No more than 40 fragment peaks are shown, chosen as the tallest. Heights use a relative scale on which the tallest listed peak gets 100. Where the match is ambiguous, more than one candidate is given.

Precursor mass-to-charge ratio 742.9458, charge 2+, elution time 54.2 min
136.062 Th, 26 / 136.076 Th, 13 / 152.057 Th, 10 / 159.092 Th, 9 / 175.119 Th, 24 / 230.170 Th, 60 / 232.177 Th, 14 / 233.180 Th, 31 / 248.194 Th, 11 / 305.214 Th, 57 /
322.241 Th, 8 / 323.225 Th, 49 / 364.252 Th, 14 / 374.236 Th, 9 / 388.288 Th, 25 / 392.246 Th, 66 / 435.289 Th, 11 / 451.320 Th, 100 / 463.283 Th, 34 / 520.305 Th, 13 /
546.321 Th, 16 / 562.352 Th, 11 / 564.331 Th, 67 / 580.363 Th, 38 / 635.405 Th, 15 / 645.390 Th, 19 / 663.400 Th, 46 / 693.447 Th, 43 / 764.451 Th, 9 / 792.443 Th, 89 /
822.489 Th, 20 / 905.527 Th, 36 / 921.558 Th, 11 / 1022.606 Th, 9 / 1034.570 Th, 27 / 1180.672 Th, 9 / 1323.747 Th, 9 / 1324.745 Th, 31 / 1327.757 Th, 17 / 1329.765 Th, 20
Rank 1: [+304.2071]-SATVELEK[+304.2071] - 0.99
Mods: a TMTpro tag on the N-terminus and a TMTpro tag on K8
Molecular formula: C53[13C]14H115N11[15N]4O21
Mass error: +1.8 ppm
Intensity explained: 66%
Bond coverage: 7 of 7
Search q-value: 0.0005
Neutral mass: 1483.877 Da
Residues the ladder does not order: none
Annotated peaks:
451.320 → y1
792.443 → b5
564.331 → b3
392.246 → b1
305.214 → tag ion
663.400 → b4
693.447 → y3
580.363 → y2
905.527 → b6
463.283 → b2
1034.570 → b7
822.489 → y4
645.390 → b4-18
546.321 → b3-18
635.405 → a4
364.252 → a1
562.352 → y2-18
921.558 → y5
435.289 → a2
764.451 → a5
1022.606 → y6

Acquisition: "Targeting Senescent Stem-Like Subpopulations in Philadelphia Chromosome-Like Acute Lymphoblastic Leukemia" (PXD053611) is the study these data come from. Origin (species): Mus musculus. Enzymatic digestion was performed using trypsin. The instrument in this experiment was Q Exactive HF; ions were fragmented by HCD.